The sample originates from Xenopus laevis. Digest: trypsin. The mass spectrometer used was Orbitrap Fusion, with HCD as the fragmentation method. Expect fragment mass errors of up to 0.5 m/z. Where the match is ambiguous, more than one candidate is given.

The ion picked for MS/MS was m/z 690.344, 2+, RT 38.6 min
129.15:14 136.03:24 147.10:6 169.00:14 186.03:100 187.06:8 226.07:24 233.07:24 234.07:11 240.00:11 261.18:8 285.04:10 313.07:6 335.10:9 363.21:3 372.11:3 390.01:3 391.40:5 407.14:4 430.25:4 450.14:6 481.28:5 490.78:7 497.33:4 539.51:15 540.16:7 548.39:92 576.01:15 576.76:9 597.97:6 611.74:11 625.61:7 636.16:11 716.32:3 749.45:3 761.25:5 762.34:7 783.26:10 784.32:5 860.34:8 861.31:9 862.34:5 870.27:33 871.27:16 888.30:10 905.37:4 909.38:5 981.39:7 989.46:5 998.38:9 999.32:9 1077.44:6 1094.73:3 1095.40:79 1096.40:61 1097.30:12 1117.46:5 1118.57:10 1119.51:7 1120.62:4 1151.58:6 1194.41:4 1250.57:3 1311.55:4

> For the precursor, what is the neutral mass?
In daltons, 1378.673, from (m/z − 1.00728) × 2.

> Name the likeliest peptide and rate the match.
ANVPQSFSVDTSK
Match confidence: 0.99
Lower-ranked matches: none close

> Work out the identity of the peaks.
y1 147.10
b2-NH3 169.00
b2 186.03
y2 234.07
b3 285.04
y3 335.10
y4 450.14
y10(2+) 548.39
y6 636.16
a7 716.32
y7 783.26
y7 13C 784.32
y8 870.27
y8 13C 871.27
y9-NH3 981.39
y9 998.38
y10-H2O 1077.44
y10 1095.40
y10 13C 1096.40
y11 1194.41

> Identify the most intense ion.
m/z 186.03 is identified as b2, representing the first 2 residues (AN), charge 1+.